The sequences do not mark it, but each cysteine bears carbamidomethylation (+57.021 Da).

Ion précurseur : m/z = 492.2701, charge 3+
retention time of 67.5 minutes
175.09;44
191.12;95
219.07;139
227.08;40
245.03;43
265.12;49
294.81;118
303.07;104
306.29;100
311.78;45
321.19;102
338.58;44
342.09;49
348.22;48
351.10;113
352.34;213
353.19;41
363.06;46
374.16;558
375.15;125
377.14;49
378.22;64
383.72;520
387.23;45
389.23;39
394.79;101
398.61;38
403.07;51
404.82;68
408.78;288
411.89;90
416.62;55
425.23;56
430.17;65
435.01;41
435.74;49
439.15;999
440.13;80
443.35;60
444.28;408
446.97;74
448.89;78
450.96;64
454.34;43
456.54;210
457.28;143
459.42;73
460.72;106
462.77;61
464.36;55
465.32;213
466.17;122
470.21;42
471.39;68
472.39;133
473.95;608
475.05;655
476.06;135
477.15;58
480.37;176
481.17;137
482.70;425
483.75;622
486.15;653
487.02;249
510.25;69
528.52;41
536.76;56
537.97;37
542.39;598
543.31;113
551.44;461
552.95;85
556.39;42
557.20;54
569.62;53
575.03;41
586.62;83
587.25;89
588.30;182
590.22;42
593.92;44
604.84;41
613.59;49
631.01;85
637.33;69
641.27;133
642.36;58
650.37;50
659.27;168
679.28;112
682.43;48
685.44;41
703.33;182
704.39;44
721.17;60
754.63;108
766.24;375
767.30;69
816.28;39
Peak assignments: 175.09 (y(1) +R), 303.07 (y(2) +Q), 374.16 (y(3) +A), 588.30 (y(5) +TI), 294.81 (y(5)++), 659.27 (y(6) +A), 430.17 (b(3) +RLC), 590.22 (b(4) +C), 703.33 (b(5) +L), 352.34 (b(5)++), 816.28 (b(6) +L), 408.78 (b(6)++), 444.28 (b(7)++ +A), 551.44 (b(9)++ +TI), 587.25 (b(10)++ +A), 542.39 (b(9)-H2O++), 375.15 (y(3) isotope), 704.39 (b(5) isotope)
Proposed peptides:
1) RLCCLLATIAQR (very high, 99%)
Formula: C61H111N21O17S2; Bonds covered: 8 of 11; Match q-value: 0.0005; Observed mass: 1473.788 Da; Order not fixed by the main ion series: R1-C3, T8-I9

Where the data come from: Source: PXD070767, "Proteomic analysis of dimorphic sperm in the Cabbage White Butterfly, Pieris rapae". Species of origin: Pieris rapae rapae. Sperm from ejaculatory duct separated by panning in PBS with protease inhibitor, pelleted; tryptic peptides on 50 cm PepMap C18, 240 min gradient, Orbitrap Fusion Lumos DDA positive mode, CID MS2; label-free quantification in Proteome Discoverer 2.4. Conditions of this sample: health: wild-caught adult male. The digesting enzyme was trypsin. MS2 spectra: CID, acquired on Orbitrap Fusion Lumos. The fragment scans are low resolution (about ±0.5 m/z).